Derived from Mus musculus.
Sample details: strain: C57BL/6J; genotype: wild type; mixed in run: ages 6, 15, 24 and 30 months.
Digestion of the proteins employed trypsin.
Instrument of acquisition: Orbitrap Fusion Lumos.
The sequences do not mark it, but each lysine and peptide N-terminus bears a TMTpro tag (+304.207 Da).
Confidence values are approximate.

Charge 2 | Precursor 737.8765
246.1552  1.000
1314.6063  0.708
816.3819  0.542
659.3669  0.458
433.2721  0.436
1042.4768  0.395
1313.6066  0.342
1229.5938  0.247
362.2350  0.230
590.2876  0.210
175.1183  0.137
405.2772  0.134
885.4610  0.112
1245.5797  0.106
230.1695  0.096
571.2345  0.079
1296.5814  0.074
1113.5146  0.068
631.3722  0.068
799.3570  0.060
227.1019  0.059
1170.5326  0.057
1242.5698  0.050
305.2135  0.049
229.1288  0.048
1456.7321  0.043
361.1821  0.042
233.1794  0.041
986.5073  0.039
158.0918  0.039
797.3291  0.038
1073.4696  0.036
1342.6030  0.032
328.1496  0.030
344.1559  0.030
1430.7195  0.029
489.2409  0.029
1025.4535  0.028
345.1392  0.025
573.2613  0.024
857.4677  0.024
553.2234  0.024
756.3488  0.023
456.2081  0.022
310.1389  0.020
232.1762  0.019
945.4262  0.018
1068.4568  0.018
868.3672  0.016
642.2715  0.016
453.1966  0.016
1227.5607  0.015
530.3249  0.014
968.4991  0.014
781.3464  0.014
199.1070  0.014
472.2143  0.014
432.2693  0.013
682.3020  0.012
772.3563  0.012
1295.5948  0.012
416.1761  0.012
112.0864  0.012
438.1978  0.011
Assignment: GAPEPETQDAR
Estimated confidence: 99%
Precursor mass error: +0.0 ppm
Bond coverage: 9 of 10
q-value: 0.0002
Protein: NAD-dependent protein deacylase sirtuin-5, mitochondrial (Sirt5, Q8K2C6)
Neutral mass: 1473.738 Da
Residues the ladder does not order: P5-E6
Fragment ions: R-NH3 immonium = 112.0864, y1-NH3 = 158.0918, y1 = 175.1183, int. PE-CO = 199.1070, int. PE = 227.1019, y2-NH3 = 229.1288, y2 = 246.1552, cleaved tag = 305.2135, int. PET-H2O = 310.1389, int. PET = 328.1496, y3-NH3 = 344.1559, int. TQD = 345.1392, y3 = 361.1821, b1 = 362.2350, a2 = 405.2772, int. TQDA = 416.1761, b2 = 433.2721, int. PEPE = 453.1966, int. PETQ = 456.2081, y4-NH3 = 472.2143, y4 = 489.2409, b3 = 530.3249, int. PETQD = 571.2345, y5-NH3 = 573.2613, y5 = 590.2876, a4 = 631.3722, int. PETQDA = 642.2715, b4 = 659.3669, int. PEPETQ = 682.3020, y7-NH3 = 799.3570, y7 = 816.3819, a6 = 857.4677, b6 = 885.4610, y8 = 945.4262, b7-H2O = 968.4991, b7 = 986.5073, y9-NH3 = 1025.4535, y9 = 1042.4768, y10 = 1113.5146, b9 = 1229.5938